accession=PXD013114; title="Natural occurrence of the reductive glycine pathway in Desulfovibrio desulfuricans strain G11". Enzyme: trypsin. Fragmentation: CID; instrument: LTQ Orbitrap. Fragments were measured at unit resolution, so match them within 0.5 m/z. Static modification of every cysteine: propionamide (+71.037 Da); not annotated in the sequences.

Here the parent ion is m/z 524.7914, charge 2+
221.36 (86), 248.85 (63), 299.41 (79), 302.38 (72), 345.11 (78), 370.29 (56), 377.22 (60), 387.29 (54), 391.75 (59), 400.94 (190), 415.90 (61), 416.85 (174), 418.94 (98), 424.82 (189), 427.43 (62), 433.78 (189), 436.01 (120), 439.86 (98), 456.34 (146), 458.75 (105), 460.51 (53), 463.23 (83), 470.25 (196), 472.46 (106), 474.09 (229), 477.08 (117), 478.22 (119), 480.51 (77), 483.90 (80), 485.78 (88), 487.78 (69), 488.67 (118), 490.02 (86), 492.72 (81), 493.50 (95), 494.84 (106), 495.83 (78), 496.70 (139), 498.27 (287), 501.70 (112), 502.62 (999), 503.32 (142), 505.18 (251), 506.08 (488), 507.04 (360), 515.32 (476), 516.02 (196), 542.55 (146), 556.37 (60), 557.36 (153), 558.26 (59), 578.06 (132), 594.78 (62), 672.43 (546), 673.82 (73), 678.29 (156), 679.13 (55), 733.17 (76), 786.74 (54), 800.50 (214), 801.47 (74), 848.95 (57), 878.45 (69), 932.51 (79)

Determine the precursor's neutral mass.
First m/z − 1.00728, then × 2: 1047.568 Da.

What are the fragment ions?
* 221.36 = a2
* 377.22 = b3
* 400.94 = y7++
* 456.34 = y4
* 515.32 = parent-H2O++
* 557.36 = y5
* 558.26 = y5 13C
* 672.43 = y6
* 800.50 = y7
* 801.47 = y7 13C

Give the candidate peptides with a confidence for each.
1) TFKDTPAIR: 98%

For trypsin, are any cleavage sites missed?
Total missed: 1 (after K3).